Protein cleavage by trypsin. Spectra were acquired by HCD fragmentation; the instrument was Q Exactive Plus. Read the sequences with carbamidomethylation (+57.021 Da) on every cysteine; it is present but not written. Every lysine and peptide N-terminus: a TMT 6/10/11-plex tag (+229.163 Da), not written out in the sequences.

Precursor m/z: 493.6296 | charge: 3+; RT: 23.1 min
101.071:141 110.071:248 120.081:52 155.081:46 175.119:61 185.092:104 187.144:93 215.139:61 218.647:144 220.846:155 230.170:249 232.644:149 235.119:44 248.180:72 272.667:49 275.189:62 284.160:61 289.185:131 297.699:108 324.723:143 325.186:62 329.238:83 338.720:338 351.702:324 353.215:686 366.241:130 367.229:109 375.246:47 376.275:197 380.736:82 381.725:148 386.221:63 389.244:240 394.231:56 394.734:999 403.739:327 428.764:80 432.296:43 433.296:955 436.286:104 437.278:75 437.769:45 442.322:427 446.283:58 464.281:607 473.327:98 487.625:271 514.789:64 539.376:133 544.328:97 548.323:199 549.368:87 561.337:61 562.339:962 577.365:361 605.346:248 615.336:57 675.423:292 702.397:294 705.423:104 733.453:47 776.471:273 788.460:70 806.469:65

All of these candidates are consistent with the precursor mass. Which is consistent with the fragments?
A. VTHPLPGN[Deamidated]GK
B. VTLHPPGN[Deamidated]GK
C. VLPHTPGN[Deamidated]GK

VLPHTPGN[Deamidated]GK, option C.

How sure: near certain
Peak labels: 110.071: immonium H; 230.170: intact tag; 329.238: b1; 338.720: b4 2+; 351.702: y5 2+; 376.275: y1; 389.244: b5 2+; 428.764: b6-H2O 2+; 433.296: y2; 437.769: b6 2+; 442.322: b2; 487.625: parent-H2O 3+; 514.789: b8-H2O 2+; 539.376: b3; 548.323: y3; 605.346: y4; 702.397: y5